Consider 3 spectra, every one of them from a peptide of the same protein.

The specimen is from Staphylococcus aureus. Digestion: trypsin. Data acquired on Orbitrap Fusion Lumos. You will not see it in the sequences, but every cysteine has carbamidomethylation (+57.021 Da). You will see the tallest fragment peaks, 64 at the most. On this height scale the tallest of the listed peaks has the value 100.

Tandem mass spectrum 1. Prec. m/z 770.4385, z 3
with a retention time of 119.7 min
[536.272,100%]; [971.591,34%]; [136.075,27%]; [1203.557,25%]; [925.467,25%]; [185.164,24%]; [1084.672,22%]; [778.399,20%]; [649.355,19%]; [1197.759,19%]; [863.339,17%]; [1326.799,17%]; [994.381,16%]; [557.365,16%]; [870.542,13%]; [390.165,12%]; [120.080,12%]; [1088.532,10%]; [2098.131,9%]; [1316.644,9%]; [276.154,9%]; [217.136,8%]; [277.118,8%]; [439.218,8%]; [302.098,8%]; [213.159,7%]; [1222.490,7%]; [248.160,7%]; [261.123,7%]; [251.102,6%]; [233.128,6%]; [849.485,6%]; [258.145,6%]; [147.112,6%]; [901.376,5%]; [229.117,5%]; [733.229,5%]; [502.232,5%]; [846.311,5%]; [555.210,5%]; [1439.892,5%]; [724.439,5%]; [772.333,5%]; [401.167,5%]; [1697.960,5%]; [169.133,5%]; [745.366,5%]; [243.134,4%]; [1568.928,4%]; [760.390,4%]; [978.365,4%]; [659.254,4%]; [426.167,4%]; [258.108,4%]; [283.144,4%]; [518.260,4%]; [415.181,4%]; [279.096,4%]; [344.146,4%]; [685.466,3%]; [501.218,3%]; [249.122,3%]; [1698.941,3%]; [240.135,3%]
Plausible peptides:
#1 VLDNAVEELELITGQKPLVTK [high]
Peak annotations:
[536.272,100%] = unknown; [971.591,34%] = y9; [136.075,27%] = unknown; [1203.557,25%] = unknown; [925.467,25%] = unknown; [185.164,24%] = a2; [1084.672,22%] = y10; [778.399,20%] = unknown; [649.355,19%] = unknown; [1197.759,19%] = y11; [863.339,17%] = unknown; [1326.799,17%] = y12; [994.381,16%] = unknown; [557.365,16%] = y5; [870.542,13%] = y8; [390.165,12%] = unknown; [120.080,12%] = unknown; [1088.532,10%] = unknown; [2098.131,9%] = unknown; [1316.644,9%] = unknown; [276.154,9%] = unknown; [217.136,8%] = unknown; [277.118,8%] = unknown; [439.218,8%] = unknown; [302.098,8%] = unknown; [213.159,7%] = b2; [1222.490,7%] = unknown; [248.160,7%] = y2; [261.123,7%] = unknown; [251.102,6%] = unknown; [233.128,6%] = unknown; [849.485,6%] = y15++; [258.145,6%] = unknown; [147.112,6%] = y1; [901.376,5%] = unknown; [229.117,5%] = unknown; [733.229,5%] = unknown; [502.232,5%] = unknown; [846.311,5%] = unknown; [555.210,5%] = unknown; [1439.892,5%] = y13; [724.439,5%] = unknown; [772.333,5%] = unknown; [401.167,5%] = unknown; [1697.960,5%] = y15; [169.133,5%] = unknown; [745.366,5%] = unknown; [243.134,4%] = unknown; [1568.928,4%] = y14; [760.390,4%] = unknown; [978.365,4%] = unknown; [659.254,4%] = unknown; [426.167,4%] = unknown; [258.108,4%] = unknown; [283.144,4%] = unknown; [518.260,4%] = unknown; [415.181,4%] = unknown; [279.096,4%] = unknown; [344.146,4%] = unknown; [685.466,3%] = y6; [501.218,3%] = internal-EELE; [249.122,3%] = unknown; [1698.941,3%] = unknown; [240.135,3%] = unknown
Further peaks fit a co-eluting peptide: IMQESCNMLDYFEIPYEK, 3+, precursor 770.68. Ions: 276.154 y2; 439.218 y3; 502.232 b4; 536.272 y4; 649.355 y5; 778.399 y6; 863.339 b7; 925.467 y7; 994.381 b8; 1088.532 y8; 1203.557 y9; 1222.490 b10; 1316.644 y10

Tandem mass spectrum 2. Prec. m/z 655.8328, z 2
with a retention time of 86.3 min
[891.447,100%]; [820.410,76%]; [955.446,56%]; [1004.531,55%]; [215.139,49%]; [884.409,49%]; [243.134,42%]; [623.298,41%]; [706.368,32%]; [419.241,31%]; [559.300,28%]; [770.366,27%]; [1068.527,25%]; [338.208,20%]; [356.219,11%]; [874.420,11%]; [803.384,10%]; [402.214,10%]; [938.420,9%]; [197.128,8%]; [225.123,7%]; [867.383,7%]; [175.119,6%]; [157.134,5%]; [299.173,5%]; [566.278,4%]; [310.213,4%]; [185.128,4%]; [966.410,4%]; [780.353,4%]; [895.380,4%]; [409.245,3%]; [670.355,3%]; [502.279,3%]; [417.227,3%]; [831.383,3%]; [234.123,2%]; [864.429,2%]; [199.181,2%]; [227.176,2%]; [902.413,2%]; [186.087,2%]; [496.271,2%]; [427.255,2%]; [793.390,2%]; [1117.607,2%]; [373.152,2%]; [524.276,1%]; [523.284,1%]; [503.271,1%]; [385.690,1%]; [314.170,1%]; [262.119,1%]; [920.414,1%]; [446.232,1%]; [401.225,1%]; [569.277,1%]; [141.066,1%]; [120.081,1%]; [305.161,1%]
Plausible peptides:
#1 ELLANFGM(ox)PFR [high]
Peak annotations:
[891.447,100%] = y8-CH4SO; [820.410,76%] = y7-CH4SO; [955.446,56%] = y8; [1004.531,55%] = y9-CH4SO; [215.139,49%] = a2; [884.409,49%] = y7; [243.134,42%] = b2; [623.298,41%] = y5; [706.368,32%] = y6-CH4SO; [419.241,31%] = y3; [559.300,28%] = y5-CH4SO; [770.366,27%] = y6; [1068.527,25%] = y9; [338.208,20%] = b3-H2O; [356.219,11%] = b3; [874.420,11%] = b8-H2O; [803.384,10%] = unknown; [402.214,10%] = y3-NH3; [938.420,9%] = y8-NH3; [197.128,8%] = unknown; [225.123,7%] = b2-H2O; [867.383,7%] = y7-NH3; [175.119,6%] = y1; [157.134,5%] = internal-LA-CO; [299.173,5%] = internal-LAN; [566.278,4%] = y4; [310.213,4%] = unknown; [185.128,4%] = internal-LA; [966.410,4%] = unknown; [780.353,4%] = unknown; [895.380,4%] = unknown; [409.245,3%] = b4-H2O; [670.355,3%] = b6-H2O; [502.279,3%] = y4-CH4SO; [417.227,3%] = unknown; [831.383,3%] = unknown; [234.123,2%] = internal-NF-CO; [864.429,2%] = unknown; [199.181,2%] = internal-LL-CO; [227.176,2%] = internal-LL; [902.413,2%] = unknown; [186.087,2%] = internal-AN; [496.271,2%] = unknown; [427.255,2%] = b4; [793.390,2%] = unknown; [1117.607,2%] = unknown; [373.152,2%] = unknown; [524.276,1%] = b5-NH3; [523.284,1%] = b5-H2O; [503.271,1%] = unknown; [385.690,1%] = y6++; [314.170,1%] = unknown; [262.119,1%] = internal-NF; [920.414,1%] = unknown; [446.232,1%] = unknown; [401.225,1%] = unknown; [569.277,1%] = unknown; [141.066,1%] = unknown; [120.081,1%] = Imm-F; [305.161,1%] = y2-NH3

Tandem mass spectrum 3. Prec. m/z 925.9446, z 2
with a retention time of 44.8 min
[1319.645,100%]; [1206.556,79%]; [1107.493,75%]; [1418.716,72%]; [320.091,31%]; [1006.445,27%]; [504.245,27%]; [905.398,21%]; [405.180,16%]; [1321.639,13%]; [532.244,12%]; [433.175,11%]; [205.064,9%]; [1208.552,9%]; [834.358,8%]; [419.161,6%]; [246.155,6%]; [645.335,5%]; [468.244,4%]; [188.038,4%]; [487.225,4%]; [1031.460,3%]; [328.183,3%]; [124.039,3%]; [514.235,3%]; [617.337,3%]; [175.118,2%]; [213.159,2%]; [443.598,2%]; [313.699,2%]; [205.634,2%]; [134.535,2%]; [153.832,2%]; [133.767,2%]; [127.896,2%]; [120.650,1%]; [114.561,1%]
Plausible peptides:
#1 GM(ox)DIVIVTTANTDEEAR [high]
Peak annotations:
[1319.645,100%] = y12; [1206.556,79%] = y11; [1107.493,75%] = y10; [1418.716,72%] = y13; [320.091,31%] = b3; [1006.445,27%] = y9; [504.245,27%] = y4; [905.398,21%] = y8; [405.180,16%] = a4; [1321.639,13%] = unknown; [532.244,12%] = b5; [433.175,11%] = b4; [205.064,9%] = b2; [1208.552,9%] = unknown; [834.358,8%] = y7; [419.161,6%] = unknown; [246.155,6%] = y2; [645.335,5%] = b6; [468.244,4%] = b5-CH4SO; [188.038,4%] = unknown; [487.225,4%] = unknown; [1031.460,3%] = unknown; [328.183,3%] = unknown; [124.039,3%] = unknown; [514.235,3%] = b5-H2O; [617.337,3%] = a6; [175.118,2%] = y1; [213.159,2%] = internal-IV; [443.598,2%] = unknown; [313.699,2%] = unknown; [205.634,2%] = unknown; [134.535,2%] = unknown; [153.832,2%] = unknown; [133.767,2%] = unknown; [127.896,2%] = unknown; [120.650,1%] = unknown; [114.561,1%] = unknown

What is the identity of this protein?
Large ribosomal subunit protein uL5 (rplE, Q99S33).

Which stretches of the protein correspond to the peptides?
VLDNAVEELELITGQKPLVTK (49-69), GMDIVIVTTANTDEEAR (151-167), ELLANFGMPFR (168-178).

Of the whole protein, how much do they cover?
Coverage by residue: 49 of 179 (27%).